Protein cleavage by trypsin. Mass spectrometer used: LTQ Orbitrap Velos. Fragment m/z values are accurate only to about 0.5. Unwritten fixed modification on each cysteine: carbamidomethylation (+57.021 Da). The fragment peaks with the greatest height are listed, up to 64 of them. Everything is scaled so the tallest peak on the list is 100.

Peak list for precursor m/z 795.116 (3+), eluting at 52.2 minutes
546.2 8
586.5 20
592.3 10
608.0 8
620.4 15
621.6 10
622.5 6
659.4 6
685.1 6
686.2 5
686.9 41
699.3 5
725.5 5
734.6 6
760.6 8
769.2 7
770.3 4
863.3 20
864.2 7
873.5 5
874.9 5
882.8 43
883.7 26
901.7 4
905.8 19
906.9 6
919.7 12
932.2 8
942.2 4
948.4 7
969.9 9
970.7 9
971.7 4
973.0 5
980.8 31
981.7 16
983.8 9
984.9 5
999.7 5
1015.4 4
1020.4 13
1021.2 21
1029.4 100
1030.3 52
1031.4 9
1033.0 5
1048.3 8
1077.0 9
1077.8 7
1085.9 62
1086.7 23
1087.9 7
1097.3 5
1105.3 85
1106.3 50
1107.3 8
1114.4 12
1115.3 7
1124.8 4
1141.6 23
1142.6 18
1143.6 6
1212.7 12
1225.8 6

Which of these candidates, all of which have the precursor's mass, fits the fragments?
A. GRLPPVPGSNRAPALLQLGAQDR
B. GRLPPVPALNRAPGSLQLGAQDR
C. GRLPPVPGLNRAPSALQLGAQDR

B
b and y ions matched to peaks: 14 for A, 21 for B and 14 for C.

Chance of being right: 99%
Peak assignments:
  546.2 y5
  586.5 b11++
  592.3 a6
  620.4 b6
  659.4 y6
  685.1 y13++
  760.6 a8
  863.3 b17++
  882.8 y17++
  901.7 b9
  919.7 b18++
  932.2 y18++
  980.8 y19++
  983.8 b20++
  1029.4 y20++
  1085.9 y21++
  1105.3 b22++
  1141.6 y11
  1142.6 y11 M+1
  1212.7 y12